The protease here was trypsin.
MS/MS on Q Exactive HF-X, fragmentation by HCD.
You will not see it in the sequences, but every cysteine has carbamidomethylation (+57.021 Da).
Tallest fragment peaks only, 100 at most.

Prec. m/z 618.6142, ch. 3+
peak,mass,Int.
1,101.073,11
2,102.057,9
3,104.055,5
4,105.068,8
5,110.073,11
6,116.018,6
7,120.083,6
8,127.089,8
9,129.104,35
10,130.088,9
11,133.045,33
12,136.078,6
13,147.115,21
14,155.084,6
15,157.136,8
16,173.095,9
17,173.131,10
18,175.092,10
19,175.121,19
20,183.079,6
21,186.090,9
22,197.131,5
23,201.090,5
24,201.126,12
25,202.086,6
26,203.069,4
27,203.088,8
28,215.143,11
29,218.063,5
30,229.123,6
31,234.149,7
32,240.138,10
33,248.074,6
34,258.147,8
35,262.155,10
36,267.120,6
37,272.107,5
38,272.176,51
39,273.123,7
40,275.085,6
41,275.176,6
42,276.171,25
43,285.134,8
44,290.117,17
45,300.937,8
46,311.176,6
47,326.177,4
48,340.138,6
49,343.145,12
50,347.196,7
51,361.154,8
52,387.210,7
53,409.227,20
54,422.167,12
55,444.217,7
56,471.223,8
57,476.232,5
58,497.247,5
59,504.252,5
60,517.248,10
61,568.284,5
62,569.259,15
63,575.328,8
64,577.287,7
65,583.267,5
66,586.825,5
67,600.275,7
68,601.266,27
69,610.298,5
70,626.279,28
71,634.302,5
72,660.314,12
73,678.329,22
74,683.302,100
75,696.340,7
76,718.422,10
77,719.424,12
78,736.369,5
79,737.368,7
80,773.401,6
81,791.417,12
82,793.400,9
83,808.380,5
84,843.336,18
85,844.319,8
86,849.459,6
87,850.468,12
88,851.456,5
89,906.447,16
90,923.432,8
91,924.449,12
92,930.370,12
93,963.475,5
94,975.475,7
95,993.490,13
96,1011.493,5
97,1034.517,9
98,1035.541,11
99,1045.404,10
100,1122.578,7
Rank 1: EAGVHTTIDSCGGCFSR
Certainty: fairly high
Mods: only the fixed ones | Precursor error: +20.2 ppm | Bond coverage: 11 of 16 | Source protein: Pyruvate formate-lyase-activating enzyme (pflA, A0A1D2L398) | Position in protein: 99-115 | Taxon: Brochothrix thermosphacta | Precursor neutral mass: 1852.821 Da | Residues the ladder does not order: E1-A2, G3-T7
Fragment annotation:
y1 175.121
y2 262.155
y3 409.227
y4 569.259
y4++ 285.134
y5 626.279
y6 683.302
y7 843.336
y7++ 422.167
y8 930.370
y9 1045.404
b2 201.090
b7 696.340
b9 924.449
b10 1011.493
b2-H2O 183.079
b5-H2O 476.232
b6-H2O 577.287
b7-H2O 678.329
b8-H2O 791.417
b9-H2O 906.447
b10-H2O 993.490
b10-H2O++ 497.247
a1 102.057
a2 173.095
int. CGG 275.085
immonium H 110.073
immonium F 120.083
immonium C(cam) 133.045